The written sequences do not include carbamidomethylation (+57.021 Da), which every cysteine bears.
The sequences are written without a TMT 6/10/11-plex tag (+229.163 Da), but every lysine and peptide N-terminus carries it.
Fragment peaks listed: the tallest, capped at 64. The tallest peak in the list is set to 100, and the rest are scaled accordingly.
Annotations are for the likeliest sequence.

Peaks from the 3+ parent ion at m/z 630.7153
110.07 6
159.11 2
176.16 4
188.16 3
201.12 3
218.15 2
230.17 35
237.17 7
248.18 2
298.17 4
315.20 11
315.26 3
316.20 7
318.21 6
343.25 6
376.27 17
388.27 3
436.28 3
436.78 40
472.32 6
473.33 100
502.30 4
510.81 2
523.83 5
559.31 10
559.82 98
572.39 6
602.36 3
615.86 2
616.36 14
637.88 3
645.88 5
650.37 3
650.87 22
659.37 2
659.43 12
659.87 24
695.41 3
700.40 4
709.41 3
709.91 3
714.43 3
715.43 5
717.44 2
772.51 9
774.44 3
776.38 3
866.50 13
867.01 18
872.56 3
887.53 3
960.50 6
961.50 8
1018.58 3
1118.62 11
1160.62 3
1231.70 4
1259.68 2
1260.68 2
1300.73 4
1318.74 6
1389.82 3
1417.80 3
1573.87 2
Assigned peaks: 376.27 -> y1+ +K, 473.33 -> y2+ +P, 237.17 -> y2++, 572.39 -> y3+ +V, 659.43 -> y4+ +S, 772.51 -> y5+ +I, 887.53 -> y6+ +D, 1018.58 -> y7+ +M, 774.44 -> y10++ +KGD, 343.25 -> b1+ +I, 872.56 -> b4+ +KGD, 436.78 -> b4++, 502.30 -> b5++ +M, 1118.62 -> b6+ +D, 559.82 -> b6++, 1231.70 -> b7+ +I, 616.36 -> b7++, 1318.74 -> b8+ +S, 659.87 -> b8++, 1417.80 -> b9+ +V, 709.41 -> b9++, 1300.73 -> b8-H2O+, 650.87 -> b8-H2O++, 700.40 -> b9-H2O++, 315.26 -> a1+, 1389.82 -> a9+, 201.12 -> int(IS), 230.17 -> cleaved tag, 709.91 -> b9++ M+1
Interpretation: IKGDMDISVPK (99%)
Molecular formula: C76[13C]12H151N16[15N]3O23S | Calculated monoisotopic mass: 1889.1265 Da | Backbone bonds with an ion: 8 of 10 | Source protein: Neuroblast differentiation-associated protein AHNAK (AHNAK, Q09666) | Protein positions: 4533-4543 | Precursor neutral mass: 1889.124 Da

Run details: Species of origin: Homo sapiens. Sample conditions: strain: A549; material: cells; time: 3 days after transfection; medium: DMEM with 10% fetal calf serum; mixed conditions: siControl and siKMT9alpha knock-down, 4 replicates each. The protease here was trypsin. These are HCD spectra acquired on Q Exactive.